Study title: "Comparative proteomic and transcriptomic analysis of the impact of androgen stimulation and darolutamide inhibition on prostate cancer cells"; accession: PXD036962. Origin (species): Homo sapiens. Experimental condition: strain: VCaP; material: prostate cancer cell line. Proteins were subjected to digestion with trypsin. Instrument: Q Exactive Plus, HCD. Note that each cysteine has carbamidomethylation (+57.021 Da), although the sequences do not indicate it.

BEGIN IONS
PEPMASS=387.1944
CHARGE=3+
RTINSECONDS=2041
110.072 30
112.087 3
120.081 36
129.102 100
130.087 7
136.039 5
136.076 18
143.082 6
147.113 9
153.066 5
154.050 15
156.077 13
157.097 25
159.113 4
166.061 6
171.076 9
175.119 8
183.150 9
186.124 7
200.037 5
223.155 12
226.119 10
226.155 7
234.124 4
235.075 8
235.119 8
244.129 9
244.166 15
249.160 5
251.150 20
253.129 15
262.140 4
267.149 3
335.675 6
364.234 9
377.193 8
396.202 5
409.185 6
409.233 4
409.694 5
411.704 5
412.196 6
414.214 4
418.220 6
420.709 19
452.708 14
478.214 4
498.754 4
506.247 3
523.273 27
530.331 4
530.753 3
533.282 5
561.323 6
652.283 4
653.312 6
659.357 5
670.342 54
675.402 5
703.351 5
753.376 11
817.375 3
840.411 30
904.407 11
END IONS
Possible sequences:
- VGVSM[Oxidation]FNRPH	very strong, 99%
Elemental formula: C50H78N16O14S; Monoisotopic mass: 1158.5604 Da; Precursor mass error: +0.8 ppm; Intensity explained: 64%; Cleavages seen: 9 of 9; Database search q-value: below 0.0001; Protein match: Transmembrane protein 14C (TMEM14C, Q9P0S9); Taxon: Homo sapiens; Observed mass: 1158.561 Da
Ions assigned: 110.072 = imm. H | 112.087 = imm. R-NH3 | 120.081 = imm. F | 129.102 = a2 | 156.077 = y1 | 157.097 = b2 | 226.119 = GVS-H2O internal | 235.075 = SM[Oxidation] internal | 235.119 = y2-H2O | 244.129 = GVS internal | 253.129 = y2 | 262.140 = y4^2+ | 335.675 = y5^2+ | 409.233 = y3 | 418.220 = FNR internal | 420.709 = y7-CH4SO^2+ | 452.708 = y7^2+ | 498.754 = y9-CH4SO^2+ | 506.247 = y4-NH3 | 523.273 = y4 | 530.753 = y9^2+ | 653.312 = y5-NH3 | 670.342 = y5 | 753.376 = y6-CH4SO | 817.375 = y6 | 840.411 = y7-CH4SO | 904.407 = y7